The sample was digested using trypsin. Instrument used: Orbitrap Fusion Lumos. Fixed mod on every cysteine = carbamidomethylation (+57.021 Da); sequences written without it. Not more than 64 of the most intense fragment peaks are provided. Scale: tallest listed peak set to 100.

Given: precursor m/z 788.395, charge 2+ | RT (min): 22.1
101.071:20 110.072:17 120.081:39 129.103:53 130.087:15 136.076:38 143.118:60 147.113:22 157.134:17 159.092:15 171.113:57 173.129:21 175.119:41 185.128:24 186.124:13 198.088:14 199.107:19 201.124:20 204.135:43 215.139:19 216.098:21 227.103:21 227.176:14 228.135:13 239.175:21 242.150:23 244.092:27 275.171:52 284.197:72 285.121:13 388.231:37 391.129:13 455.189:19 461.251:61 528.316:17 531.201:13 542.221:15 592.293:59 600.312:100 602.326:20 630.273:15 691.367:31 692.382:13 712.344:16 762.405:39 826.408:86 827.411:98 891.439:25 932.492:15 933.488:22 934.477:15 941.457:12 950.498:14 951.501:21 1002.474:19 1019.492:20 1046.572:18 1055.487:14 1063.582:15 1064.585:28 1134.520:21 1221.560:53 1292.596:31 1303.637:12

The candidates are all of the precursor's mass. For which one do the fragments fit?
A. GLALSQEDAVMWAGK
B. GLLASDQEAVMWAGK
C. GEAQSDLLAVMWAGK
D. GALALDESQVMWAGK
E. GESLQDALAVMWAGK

Candidate B.

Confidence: 99%
Ion assignments: 101.071 Imm-Q | 129.103 y1-H2O | 130.087 y1-NH3 | 143.118 a2 | 147.113 y1 | 159.092 Imm-W | 171.113 b2 | 186.124 y2-H2O | 204.135 y2 | 275.171 y3 | 284.197 b3 | 461.251 y4 | 592.293 y5 | 691.367 y6 | 762.405 y7 | 891.439 y8 | 1002.474 y9-NH3 | 1019.492 y9 | 1134.520 y10 | 1221.560 y11 | 1292.596 y12
Probably mixed in: KSIAQYATSLIENNPEPDNVR (3+), giving 175.119 y1 | 388.231 y3 | 528.316 b5 | 600.312 y5 | 826.408 y7 | 950.498 b9 | 1063.582 b10